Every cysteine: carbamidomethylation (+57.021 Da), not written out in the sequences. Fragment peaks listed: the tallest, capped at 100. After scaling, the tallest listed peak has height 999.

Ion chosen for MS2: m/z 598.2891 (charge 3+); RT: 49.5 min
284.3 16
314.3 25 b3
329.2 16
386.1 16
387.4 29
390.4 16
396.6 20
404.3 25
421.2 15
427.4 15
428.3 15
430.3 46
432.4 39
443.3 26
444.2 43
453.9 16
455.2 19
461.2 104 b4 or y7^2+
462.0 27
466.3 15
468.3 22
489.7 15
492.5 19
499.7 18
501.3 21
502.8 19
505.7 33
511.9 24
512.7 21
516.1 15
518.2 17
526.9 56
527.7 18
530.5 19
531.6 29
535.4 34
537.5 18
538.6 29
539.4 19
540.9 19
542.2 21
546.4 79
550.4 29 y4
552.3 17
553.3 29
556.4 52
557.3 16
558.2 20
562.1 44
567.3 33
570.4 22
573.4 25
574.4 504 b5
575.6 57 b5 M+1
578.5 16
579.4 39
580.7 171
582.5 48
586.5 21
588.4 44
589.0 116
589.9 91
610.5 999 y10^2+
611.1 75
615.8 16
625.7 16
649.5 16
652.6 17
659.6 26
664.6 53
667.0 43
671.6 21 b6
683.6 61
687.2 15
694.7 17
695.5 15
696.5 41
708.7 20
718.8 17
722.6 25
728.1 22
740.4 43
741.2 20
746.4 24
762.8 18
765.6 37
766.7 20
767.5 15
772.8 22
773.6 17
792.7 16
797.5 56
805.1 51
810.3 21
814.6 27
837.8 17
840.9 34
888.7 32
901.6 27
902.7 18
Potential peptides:
1) ALEFIPSDQQNEM(+15.99)VR (confidence 0.99)
Elemental formula: C76H121N21O27S
Precursor mass error: -0.4 ppm
Matched intensity: 38%
Backbone bonds with an ion: 4 of 14
Precursor neutral mass: 1791.845 Da

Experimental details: The sample is from Homo sapiens. The study looks for proteins, especially RNA degradation factors, that bind to the human Pumilio proteins PUM1 and PUM2. FLAG-tagged Pumilio proteins were immunoprecipitated from human cells and the co-purifying proteins were identified by mass spectrometry. Enzymatic digestion was performed using trypsin. Acquisition was done on LTQ Orbitrap XL. MS2 resolution: low (0.5 m/z tolerance).